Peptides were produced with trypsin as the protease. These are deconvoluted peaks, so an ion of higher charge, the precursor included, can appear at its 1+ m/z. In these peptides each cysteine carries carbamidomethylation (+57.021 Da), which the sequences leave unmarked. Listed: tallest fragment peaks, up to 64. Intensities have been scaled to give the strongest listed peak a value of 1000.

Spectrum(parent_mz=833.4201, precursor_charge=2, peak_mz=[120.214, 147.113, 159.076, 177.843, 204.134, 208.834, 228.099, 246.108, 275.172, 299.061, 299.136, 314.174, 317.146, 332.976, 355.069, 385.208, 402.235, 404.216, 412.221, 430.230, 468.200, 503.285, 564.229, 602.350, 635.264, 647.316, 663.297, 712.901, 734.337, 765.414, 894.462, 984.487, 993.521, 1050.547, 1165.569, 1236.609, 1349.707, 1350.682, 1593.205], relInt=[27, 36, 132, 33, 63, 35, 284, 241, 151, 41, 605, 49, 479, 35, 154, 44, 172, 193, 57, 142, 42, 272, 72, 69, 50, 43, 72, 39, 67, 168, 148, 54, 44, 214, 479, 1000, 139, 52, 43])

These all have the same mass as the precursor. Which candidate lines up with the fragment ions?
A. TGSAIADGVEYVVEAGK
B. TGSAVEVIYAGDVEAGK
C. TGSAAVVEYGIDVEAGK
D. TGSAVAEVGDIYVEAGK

TGSAIADGVEYVVEAGK, option A. How many b and y ions match? 17 for A, 9 for B, 9 for C and 11 for D.

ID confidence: near certain, 99%
Fragment assignments: 147.113 = y1, 159.076 = b2, 204.134 = y2, 228.099 = b3-H2O, 246.108 = b3, 275.172 = y3, 299.136 = b4-H2O, 317.146 = b4, 402.235 = a5, 404.216 = y4, 412.221 = b5-H2O, 430.230 = b5, 503.285 = y5, 602.350 = y6, 765.414 = y7, 894.462 = y8, 993.521 = y9, 1050.547 = y10, 1165.569 = y11, 1236.609 = y12, 1349.707 = y13